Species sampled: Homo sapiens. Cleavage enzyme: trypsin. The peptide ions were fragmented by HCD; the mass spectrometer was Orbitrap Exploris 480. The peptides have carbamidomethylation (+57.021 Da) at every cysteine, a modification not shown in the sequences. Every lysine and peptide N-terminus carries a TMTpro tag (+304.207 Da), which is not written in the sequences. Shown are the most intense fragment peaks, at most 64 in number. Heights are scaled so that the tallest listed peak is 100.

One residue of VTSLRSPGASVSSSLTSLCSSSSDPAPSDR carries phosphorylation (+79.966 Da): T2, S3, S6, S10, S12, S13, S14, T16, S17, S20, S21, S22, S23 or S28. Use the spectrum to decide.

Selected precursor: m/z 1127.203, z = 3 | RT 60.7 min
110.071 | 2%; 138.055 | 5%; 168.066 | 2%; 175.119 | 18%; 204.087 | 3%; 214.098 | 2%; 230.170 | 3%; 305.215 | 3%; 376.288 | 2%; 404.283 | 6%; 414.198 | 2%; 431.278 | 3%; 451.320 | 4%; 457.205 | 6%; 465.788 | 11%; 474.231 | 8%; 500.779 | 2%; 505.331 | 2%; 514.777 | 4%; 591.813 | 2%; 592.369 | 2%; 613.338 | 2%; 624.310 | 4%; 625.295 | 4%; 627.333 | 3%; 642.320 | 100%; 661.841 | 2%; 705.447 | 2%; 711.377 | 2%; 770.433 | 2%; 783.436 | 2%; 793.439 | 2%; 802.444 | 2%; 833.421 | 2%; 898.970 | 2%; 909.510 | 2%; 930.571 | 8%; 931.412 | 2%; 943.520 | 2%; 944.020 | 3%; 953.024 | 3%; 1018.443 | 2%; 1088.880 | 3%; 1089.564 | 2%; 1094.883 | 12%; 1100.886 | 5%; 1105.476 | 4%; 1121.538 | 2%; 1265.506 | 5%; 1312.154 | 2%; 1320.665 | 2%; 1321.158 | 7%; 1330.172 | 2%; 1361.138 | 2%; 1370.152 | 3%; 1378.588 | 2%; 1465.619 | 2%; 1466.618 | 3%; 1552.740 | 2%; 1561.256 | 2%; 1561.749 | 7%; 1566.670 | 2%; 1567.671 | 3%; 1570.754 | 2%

The ion evidence from b5^2 at 431.278, b3 at 592.369 and b4 at 705.447 matches a modified S6 and not a modification on S3. Agreement with b5^2 at 431.278, b2 at 505.331 and b4 at 705.447 is found for S6 but not for T2. Ion(s) b6^2 at 514.777, b8^2 at 591.813 and b9^2 at 627.333: match for S6, no match for S10. The residue carrying it is S6: VTSLRS[Phospho]PGASVSSSLTSLCSSSSDPAPSDR.

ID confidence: confident, 99%
Marked peaks:
y1	175.12
intact tag	305.22
a1	376.29
b1	404.28
b5^2	431.28
y4-NH3	457.21
b6-H3PO4^2	465.79
y4	474.23
b2	505.33
b6^2	514.78
b8^2	591.81
b3	592.37
y6-H2O	624.31
y6-NH3	625.30
b9^2	627.33
y6	642.32
b10-H2O^2	661.84
b4	705.45
b11-H2O^2	711.38
b6-H3PO4	930.57
y9	931.41
y10	1018.44
y11	1105.48
p-NH3^3	1121.54
y12	1265.51
b24-H3PO4^2	1320.67
b24-NH3^2	1361.14
y13	1378.59
y14	1465.62
y14+i	1466.62
y15	1566.67
y15+i	1567.67